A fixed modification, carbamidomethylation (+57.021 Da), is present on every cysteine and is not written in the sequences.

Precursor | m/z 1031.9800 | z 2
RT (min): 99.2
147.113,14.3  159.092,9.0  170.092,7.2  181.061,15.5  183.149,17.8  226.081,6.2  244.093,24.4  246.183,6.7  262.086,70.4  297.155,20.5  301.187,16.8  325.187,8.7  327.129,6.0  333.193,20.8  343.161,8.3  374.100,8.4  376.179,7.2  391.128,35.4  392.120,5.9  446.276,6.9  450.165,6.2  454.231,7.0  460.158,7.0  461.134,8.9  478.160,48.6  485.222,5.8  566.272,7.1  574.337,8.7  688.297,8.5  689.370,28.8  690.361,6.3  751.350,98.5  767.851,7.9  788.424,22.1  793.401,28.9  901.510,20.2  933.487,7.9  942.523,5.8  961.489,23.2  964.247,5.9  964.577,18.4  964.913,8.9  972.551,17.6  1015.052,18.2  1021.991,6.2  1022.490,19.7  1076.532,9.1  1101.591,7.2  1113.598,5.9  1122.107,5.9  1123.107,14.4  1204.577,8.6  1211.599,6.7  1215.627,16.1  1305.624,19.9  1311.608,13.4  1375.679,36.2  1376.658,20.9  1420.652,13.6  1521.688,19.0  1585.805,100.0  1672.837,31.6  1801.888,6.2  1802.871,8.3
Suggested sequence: NM[Oxidation]ESPLCNEALVDQLWK (confidence 0.99)
Modifications: oxidation on M2
Molecular formula: C88H139N23O30S2
Matched intensity: 55%
Bonds covered: 14 of 16
Species: Homo sapiens
Precursor neutral mass: 2061.945 Da
Fragment matches: y1 (147.113), y2 (333.193), y3 (446.276), y4 (574.337), y5 (689.370), y6 (788.424), y7 (901.510), y8 (972.551), y9 (1101.591), y10 (1215.627), y11 (1375.679), y13 (1585.805), y13^2 (793.401), y14 (1672.837), y15 (1801.888), b2 (262.086), b3 (391.128), b4 (478.160), b6 (688.297), b3-CH4SO (327.129), b3-NH3 (374.100), b4-NH3 (461.134), a4 (450.165), internal-NE-H2O (226.081), internal-NE (244.093), internal-VDQ (343.161), immonium W (159.092)

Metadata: Sample organism: Homo sapiens. Sample details: strain: U2OS; treatment: untreated; time: 0 h; extract: His10-SUMO-2 conjugate purification (denaturing). The proteins were cleaved with trypsin. The data were collected using HCD fragmentation.